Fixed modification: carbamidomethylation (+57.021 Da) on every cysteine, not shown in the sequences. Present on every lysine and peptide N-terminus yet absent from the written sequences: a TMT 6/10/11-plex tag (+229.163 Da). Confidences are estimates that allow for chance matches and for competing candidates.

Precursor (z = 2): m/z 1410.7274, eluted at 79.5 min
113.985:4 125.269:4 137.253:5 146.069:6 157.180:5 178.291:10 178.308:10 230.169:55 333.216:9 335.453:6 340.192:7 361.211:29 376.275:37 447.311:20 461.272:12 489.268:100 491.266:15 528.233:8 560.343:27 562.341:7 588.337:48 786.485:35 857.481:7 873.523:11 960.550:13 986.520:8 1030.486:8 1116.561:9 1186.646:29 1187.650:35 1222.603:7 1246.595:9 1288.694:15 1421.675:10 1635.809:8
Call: MQVPTAEEMSSLTPESSPELAK - 99%
Chemical formula: C115[13C]8H204N26[15N]2O42S2
Neutral mass: 2819.440 Da
Identified fragments:
ion	m/z
b2+	489.268
whole tag	230.169
b3+	588.337
y1+	376.275
y9+ M+1	1187.650
y5+	786.485
b1+	361.211
y9+	1186.646
a3+	560.343
y2+	447.311
y7+	960.550
a2+	461.272
y6+	873.523
b9+	1246.595
a1+	333.216
PTAEE internal	528.233
b7+	986.520
b6+	857.481

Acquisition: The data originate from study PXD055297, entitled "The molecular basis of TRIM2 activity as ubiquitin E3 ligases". The study's record names Homo sapiens and Mus musculus. Sample conditions: method: TMT isobaric labelling, high pH reversed-phase fractionation, nanoLC-MS/MS DDA; fraction: fraction 11. The protease used was trypsin. Fragmented using HCD.